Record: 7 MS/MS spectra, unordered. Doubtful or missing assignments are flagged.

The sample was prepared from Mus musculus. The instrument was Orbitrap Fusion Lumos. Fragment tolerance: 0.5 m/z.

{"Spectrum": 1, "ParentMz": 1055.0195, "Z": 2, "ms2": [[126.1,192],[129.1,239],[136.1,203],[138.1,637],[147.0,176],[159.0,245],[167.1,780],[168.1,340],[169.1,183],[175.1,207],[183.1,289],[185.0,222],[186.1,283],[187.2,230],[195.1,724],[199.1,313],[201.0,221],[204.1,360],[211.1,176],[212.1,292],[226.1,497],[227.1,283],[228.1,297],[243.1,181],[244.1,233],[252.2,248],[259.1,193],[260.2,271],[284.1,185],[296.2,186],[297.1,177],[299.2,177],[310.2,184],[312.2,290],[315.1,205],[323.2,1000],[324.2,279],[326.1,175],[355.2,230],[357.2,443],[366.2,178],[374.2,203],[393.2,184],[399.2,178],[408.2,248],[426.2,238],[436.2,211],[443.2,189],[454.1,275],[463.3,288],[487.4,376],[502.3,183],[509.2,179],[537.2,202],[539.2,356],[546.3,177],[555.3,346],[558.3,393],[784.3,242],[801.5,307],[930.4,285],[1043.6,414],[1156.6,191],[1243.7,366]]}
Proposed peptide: LS[+79.9663]PQMTQSLLENEALNLK, 45% / LSPQMT[+79.9663]QSLLENEALNLK, 45%
Protein's organism: Mus musculus
Explained peaks, taking the likeliest candidate: y3-NH3 357.2; y9 1043.6; y5 558.3; y4 487.4; y11 1243.7; b5-H3PO4 539.2; y7 801.5; b2-H3PO4 183.1; y8 930.4; y2 260.2; b4-H3PO4 408.2; y1-H2O 129.1; y3 374.2; y10 1156.6; y1 147.0

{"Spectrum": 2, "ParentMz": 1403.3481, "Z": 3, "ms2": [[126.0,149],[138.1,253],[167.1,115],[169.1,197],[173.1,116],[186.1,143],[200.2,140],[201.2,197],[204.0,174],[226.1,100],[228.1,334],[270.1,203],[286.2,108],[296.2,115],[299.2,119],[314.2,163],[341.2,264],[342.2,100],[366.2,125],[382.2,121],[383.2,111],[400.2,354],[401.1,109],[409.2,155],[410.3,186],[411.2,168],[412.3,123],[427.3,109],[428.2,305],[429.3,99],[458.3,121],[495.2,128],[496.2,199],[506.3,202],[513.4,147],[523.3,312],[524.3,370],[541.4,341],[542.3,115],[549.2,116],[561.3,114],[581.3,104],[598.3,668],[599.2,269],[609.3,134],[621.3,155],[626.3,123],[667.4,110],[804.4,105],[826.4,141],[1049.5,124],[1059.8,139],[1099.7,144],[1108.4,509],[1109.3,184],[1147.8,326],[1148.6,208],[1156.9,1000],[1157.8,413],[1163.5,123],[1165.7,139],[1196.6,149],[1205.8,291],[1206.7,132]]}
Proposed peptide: none found

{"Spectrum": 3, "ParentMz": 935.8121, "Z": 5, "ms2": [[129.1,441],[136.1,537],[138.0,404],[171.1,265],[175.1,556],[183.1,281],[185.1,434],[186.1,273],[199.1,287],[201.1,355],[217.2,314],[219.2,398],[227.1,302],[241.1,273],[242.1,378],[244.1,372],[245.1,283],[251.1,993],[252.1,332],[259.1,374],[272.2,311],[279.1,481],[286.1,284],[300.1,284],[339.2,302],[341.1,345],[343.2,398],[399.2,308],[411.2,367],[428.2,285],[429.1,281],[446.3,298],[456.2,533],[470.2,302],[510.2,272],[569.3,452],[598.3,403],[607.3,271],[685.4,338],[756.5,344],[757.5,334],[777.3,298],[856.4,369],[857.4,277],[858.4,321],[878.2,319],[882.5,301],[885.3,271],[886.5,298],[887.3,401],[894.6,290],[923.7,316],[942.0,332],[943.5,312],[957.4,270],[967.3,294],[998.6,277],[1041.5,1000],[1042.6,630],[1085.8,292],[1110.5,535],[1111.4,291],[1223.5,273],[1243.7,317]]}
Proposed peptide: unknown

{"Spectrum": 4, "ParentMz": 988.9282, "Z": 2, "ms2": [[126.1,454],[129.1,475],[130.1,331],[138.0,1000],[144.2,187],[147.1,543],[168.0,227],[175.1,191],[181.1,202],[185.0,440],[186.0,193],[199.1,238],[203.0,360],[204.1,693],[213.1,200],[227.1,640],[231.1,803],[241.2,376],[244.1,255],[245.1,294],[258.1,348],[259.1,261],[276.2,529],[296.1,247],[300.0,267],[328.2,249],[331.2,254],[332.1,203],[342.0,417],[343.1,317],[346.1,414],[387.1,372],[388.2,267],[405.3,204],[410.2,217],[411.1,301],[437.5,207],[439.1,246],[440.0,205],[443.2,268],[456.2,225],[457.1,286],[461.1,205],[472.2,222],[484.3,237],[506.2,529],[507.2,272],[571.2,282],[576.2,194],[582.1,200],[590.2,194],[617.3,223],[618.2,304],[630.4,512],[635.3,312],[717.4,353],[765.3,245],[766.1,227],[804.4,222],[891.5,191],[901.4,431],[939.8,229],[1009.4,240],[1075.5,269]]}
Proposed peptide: KDS[+79.9663]FSQESSPSSPSDLAK, 50% / KDSFS[+79.9663]QESSPSSPSDLAK, 35% / KDSFSQESS[+79.9663]PSSPSDLAK, 10%
Protein's organism: Mus musculus
Explained peaks, taking the likeliest candidate: b2-NH3 227.1; y1 147.1; y6 630.4; y1-H2O 129.1; y9 901.4; y7 717.4; b3 411.1; b10-H3PO4 or y11 1075.5; b2 244.1; y3 331.2; a5 617.3; y8 or b7-H3PO4 804.4; b8-H3PO4 891.5

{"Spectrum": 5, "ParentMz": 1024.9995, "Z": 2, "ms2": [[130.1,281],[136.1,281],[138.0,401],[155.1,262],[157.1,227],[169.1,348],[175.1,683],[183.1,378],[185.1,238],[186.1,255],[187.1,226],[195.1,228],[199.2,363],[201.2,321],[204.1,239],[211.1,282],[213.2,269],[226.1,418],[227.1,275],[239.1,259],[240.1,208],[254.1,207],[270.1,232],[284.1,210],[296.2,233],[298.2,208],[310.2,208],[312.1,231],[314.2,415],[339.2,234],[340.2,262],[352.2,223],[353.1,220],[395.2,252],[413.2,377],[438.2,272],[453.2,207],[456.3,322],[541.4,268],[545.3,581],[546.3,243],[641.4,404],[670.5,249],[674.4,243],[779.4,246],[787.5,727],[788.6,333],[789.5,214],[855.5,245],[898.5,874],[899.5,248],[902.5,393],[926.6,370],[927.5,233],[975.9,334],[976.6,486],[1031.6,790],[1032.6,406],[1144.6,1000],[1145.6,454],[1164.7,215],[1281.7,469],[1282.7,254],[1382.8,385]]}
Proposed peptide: AS[+79.9663]LSDLTHLEDIEGLTVR, 75% / ASLS[+79.9663]DLTHLEDIEGLTVR, 25%
Protein's organism: Mus musculus
Explained peaks, taking the likeliest candidate: y10 1144.6; y9 1031.6; y7 787.5; y1 175.1; y5 545.3; y11 1281.7; y10+i 1145.6; y9+i 1032.6; y11(2+) 641.4; y8 902.5; y12 1382.8; parent-H3PO4(2+) 975.9; y7+i 788.6; b5-H3PO4 456.3; a2 211.1; b2 239.1; y11+i 1282.7; b7-H3PO4 670.5; y5+i 546.3; y6 674.4; y1-H2O 157.1; b3 352.2; b11-H3PO4 1164.7; b3-H3PO4 254.1

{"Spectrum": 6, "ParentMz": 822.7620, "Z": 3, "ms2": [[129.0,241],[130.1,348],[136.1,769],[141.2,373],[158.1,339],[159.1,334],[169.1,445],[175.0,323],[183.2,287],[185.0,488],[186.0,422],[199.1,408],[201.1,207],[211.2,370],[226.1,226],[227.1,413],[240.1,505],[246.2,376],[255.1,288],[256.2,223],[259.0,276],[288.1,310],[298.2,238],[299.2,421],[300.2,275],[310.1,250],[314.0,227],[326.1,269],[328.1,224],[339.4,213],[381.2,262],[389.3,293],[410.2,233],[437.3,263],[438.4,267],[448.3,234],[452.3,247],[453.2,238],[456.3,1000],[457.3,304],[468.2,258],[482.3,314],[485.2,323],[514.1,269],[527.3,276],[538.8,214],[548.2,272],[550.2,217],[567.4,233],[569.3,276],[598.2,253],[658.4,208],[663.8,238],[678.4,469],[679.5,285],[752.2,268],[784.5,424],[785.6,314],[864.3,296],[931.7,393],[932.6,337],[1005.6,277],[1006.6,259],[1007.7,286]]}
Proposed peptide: no reliable match

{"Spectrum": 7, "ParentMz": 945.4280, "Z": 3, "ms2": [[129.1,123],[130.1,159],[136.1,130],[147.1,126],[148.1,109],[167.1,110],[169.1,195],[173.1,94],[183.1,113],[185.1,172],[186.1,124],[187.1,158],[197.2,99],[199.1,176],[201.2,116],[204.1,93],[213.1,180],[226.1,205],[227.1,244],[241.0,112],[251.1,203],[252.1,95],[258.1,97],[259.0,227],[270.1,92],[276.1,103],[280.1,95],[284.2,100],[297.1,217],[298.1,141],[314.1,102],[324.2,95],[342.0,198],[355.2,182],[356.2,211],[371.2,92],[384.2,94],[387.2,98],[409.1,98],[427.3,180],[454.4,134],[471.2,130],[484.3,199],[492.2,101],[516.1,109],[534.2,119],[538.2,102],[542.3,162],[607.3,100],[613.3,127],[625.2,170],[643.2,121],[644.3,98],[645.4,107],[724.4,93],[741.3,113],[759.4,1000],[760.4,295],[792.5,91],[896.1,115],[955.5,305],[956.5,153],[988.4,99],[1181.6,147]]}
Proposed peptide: no confident match